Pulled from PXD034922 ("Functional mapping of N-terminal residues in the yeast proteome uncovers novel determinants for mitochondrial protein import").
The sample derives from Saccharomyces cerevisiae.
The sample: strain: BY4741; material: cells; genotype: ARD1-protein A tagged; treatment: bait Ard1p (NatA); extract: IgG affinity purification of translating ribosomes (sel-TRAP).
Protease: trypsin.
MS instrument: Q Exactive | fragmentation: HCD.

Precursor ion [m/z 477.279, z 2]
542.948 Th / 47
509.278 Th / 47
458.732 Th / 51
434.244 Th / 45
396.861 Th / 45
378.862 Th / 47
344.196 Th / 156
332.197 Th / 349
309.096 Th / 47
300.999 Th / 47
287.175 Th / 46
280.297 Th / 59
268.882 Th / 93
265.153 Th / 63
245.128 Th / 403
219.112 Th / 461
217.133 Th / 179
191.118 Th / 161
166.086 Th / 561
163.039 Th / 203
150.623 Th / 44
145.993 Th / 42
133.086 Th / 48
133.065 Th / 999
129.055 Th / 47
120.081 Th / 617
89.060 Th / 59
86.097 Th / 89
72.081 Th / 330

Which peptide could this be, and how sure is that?
AFLIPFVF
Est. probability: 0.99

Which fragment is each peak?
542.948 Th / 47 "n/a"
509.278 Th / 47 "y_4"
458.732 Th / 51 "n/a"
434.244 Th / 45 "n/a"
396.861 Th / 45 "n/a"
378.862 Th / 47 "n/a"
344.196 Th / 156 "int(PFV)"
332.197 Th / 349 "b_3"
309.096 Th / 47 "n/a"
300.999 Th / 47 "n/a"
287.175 Th / 46 "n/a"
280.297 Th / 59 "n/a"
268.882 Th / 93 "n/a"
265.153 Th / 63 "y_2"
245.128 Th / 403 "int(PF)"
219.112 Th / 461 "b_2"
217.133 Th / 179 "int(PF-CO)"
191.118 Th / 161 "a_2"
166.086 Th / 561 "y_1"
163.039 Th / 203 "n/a"
150.623 Th / 44 "n/a"
145.993 Th / 42 "n/a"
133.086 Th / 48 "n/a"
133.065 Th / 999 "n/a"
129.055 Th / 47 "n/a"
120.081 Th / 617 "imm. F"
89.060 Th / 59 "n/a"
86.097 Th / 89 "imm. L/I"
72.081 Th / 330 "imm. V"

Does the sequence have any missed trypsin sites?
Count: 0.

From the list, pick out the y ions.
y1, y2 and y4.

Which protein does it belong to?
Very-long-chain enoyl-CoA reductase (TSC13, Q99190), residues 303 to 310.